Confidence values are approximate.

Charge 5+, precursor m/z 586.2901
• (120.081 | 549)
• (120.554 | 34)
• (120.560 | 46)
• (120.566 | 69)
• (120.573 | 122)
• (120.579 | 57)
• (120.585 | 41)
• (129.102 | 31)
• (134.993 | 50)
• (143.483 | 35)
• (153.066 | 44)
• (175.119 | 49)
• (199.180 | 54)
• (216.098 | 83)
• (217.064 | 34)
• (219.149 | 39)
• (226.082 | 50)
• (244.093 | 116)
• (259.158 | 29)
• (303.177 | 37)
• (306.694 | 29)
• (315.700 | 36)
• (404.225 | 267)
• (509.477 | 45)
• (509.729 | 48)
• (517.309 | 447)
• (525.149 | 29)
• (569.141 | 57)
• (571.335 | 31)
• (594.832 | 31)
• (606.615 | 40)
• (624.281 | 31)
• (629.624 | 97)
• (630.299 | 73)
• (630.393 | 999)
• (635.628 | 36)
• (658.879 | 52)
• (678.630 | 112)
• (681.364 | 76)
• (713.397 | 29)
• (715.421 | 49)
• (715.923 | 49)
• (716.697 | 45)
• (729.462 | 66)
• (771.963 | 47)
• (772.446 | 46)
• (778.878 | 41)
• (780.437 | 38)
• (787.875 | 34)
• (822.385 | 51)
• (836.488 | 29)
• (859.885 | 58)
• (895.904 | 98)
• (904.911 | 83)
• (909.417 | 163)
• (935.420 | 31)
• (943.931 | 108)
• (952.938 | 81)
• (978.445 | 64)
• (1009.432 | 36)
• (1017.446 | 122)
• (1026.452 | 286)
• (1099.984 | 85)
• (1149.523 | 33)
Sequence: NESGEDHSVDVELVHAVSM[Oxidation]FVILTQR (probable)
Mods: oxidation on M19 | Elemental formula: C125H199N35O44S | Precursor mass error: +0.4 ppm | Cleavages seen: 11 of 25 | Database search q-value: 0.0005 | Source protein: Condensin complex subunit 1 (dpy-28, Q9U2M1) | Protein positions: 135-160 | Species: Caenorhabditis elegans | Observed mass: 2926.414 Da | Residues whose order the peaks leave open: N1-E2, S3-A16
Explained peaks:
• (120.081 | 549) imm. F
• (120.554 | 34) none
• (120.560 | 46) none
• (120.566 | 69) none
• (120.573 | 122) none
• (120.579 | 57) none
• (120.585 | 41) none
• (129.102 | 31) none
• (134.993 | 50) none
• (143.483 | 35) none
• (153.066 | 44) none
• (175.119 | 49) y1
• (199.180 | 54) none
• (216.098 | 83) a2
• (217.064 | 34) none
• (219.149 | 39) none
• (226.082 | 50) b2-H2O
• (244.093 | 116) b2
• (259.158 | 29) y4²⁺
• (303.177 | 37) y2
• (306.694 | 29) y5-H2O²⁺
• (315.700 | 36) y5²⁺
• (404.225 | 267) y3
• (509.477 | 45) none
• (509.729 | 48) none
• (517.309 | 447) y4
• (525.149 | 29) none
• (569.141 | 57) none
• (571.335 | 31) none
• (594.832 | 31) none
• (606.615 | 40) b17³⁺
• (624.281 | 31) none
• (629.624 | 97) none
• (630.299 | 73) none
• (630.393 | 999) y5
• (635.628 | 36) b18³⁺
• (658.879 | 52) none
• (678.630 | 112) none
• (681.364 | 76) none
• (713.397 | 29) none
• (715.421 | 49) none
• (715.923 | 49) none
• (716.697 | 45) none
• (729.462 | 66) y6
• (771.963 | 47) none
• (772.446 | 46) none
• (778.878 | 41) none
• (780.437 | 38) none
• (787.875 | 34) none
• (822.385 | 51) none
• (836.488 | 29) none
• (859.885 | 58) b16²⁺
• (895.904 | 98) none
• (904.911 | 83) none
• (909.417 | 163) b17²⁺
• (935.420 | 31) none
• (943.931 | 108) b18-H2O²⁺
• (952.938 | 81) b18²⁺
• (978.445 | 64) none
• (1009.432 | 36) none
• (1017.446 | 122) b19-H2O²⁺
• (1026.452 | 286) b19²⁺
• (1099.984 | 85) b20²⁺
• (1149.523 | 33) b21²⁺

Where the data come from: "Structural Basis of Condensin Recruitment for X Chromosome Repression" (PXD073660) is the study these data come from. Derived from Caenorhabditis elegans. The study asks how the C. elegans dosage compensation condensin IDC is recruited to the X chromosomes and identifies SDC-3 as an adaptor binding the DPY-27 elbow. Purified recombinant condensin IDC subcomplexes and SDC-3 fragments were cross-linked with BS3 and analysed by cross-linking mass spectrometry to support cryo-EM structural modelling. Recombinant proteins cross-linked with 0.5 mM BS3, cross-linked bands excised from SDS-PAGE, in-gel trypsin digest; Vanquish Neo with 50 cm µPAC Neo column, 60 min gradient; Orbitrap Ascend DDA, stepped HCD. Sample conditions: treatment: BS3 cross-linking; dose: 0.5 mM BS3; extract: in-gel trypsin digest of cross-linked bands. The digestion used trypsin. Acquisition was done on Orbitrap Ascend.